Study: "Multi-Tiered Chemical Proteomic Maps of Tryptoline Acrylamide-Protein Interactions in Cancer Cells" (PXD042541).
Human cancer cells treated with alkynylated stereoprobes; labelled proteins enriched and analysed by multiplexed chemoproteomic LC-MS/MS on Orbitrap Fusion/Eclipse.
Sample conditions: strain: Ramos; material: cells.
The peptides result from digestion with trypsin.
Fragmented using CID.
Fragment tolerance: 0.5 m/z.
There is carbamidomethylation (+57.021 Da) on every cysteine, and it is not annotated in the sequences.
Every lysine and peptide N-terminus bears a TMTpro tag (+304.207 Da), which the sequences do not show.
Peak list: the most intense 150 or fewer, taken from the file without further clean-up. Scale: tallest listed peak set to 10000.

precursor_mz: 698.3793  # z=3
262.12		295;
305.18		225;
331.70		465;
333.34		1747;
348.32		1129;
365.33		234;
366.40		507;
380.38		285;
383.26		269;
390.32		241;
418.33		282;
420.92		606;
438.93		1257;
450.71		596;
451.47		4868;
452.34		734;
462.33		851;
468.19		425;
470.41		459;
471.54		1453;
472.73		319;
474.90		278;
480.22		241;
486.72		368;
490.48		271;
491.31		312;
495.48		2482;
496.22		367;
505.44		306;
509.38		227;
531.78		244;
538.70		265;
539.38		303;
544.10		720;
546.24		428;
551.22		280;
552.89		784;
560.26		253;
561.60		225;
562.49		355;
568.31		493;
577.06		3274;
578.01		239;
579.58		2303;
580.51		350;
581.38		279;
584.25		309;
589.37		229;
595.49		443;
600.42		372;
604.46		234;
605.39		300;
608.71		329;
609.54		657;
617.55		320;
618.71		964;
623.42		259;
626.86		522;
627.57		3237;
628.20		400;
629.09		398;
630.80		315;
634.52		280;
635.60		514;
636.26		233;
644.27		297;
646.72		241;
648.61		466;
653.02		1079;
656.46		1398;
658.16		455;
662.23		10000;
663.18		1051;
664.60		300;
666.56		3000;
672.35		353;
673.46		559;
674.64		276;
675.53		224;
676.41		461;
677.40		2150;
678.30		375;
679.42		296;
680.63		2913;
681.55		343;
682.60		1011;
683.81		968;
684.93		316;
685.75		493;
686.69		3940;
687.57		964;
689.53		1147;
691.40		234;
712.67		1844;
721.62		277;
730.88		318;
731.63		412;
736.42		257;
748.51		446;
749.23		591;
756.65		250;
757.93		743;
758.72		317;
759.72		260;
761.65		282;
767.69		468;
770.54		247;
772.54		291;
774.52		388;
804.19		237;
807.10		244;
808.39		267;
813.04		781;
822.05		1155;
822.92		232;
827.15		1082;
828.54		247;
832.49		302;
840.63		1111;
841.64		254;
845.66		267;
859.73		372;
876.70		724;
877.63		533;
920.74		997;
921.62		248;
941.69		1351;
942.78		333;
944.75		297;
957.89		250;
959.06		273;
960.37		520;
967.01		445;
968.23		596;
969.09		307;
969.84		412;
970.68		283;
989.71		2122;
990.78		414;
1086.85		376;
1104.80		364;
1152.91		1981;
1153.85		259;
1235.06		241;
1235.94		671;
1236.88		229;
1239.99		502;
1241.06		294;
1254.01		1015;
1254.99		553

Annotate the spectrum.
451.47	y1
579.58	y2
680.63	y3
840.63	y4
941.69	y5
471.54	y5 2+
1104.80	y6
505.44	b2
634.52	b3
748.51	b4
876.70	b5
438.93	b5 2+
989.71	b6
495.48	b6 2+
1152.91	b7
577.06	b7 2+
627.57	b8 2+
822.05	b11 2+
618.71	b8-H2O 2+
452.34	y1 M+1
580.51	y2 M+1
681.55	y3 M+1
841.64	y4 M+1
942.78	y5 M+1
990.78	b6 M+1
1153.85	b7 M+1

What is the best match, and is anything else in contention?
SLENQLYTCTQK (0.99)